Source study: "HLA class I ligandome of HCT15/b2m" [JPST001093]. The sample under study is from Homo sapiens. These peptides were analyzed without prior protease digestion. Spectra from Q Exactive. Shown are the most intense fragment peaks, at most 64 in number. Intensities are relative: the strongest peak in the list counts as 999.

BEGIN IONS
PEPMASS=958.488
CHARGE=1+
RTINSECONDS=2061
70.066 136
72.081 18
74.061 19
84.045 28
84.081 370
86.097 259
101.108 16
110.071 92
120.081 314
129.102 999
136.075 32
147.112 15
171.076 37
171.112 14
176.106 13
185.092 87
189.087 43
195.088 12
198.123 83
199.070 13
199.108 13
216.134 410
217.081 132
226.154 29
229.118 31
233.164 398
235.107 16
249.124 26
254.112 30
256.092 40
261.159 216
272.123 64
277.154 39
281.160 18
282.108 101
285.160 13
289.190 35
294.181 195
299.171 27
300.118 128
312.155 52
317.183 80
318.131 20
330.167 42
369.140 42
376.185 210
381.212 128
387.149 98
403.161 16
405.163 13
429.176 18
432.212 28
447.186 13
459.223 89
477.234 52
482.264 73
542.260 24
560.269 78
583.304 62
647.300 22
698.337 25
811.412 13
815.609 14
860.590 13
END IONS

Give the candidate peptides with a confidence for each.
FIDTTSKF (near certain, 99%)

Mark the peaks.
74.061 [imm(T)], 84.081 [imm(K-17)], 86.097 [imm(L/I)], 101.108 [imm(K)], 120.081 [imm(F)], 233.164 [a2], 261.159 [b2], 294.181 [y2], 299.171 [int TSK-18], 300.118 [int DTT-18], 312.155 [int IDT-18], 317.183 [int TSK], 318.131 [int DTT], 330.167 [int IDT], 376.185 [b3], 381.212 [y3], 405.163 [int DTTS], 459.223 [b4-18], 477.234 [b4], 482.264 [y4], 560.269 [b5-18], 583.304 [y5], 647.300 [b6-18], 698.337 [y6], 811.412 [y7]

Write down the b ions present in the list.
b2, b3 and b4.

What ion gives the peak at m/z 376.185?
The peak at m/z 376.185 comes from b3, that is, the first 3 residues (FID), charge 1+.

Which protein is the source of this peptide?
Large ribosomal subunit protein uL3 (RPL3, P39023), residues 367 to 374; the same sequence is also encoded elsewhere (other genes: 1).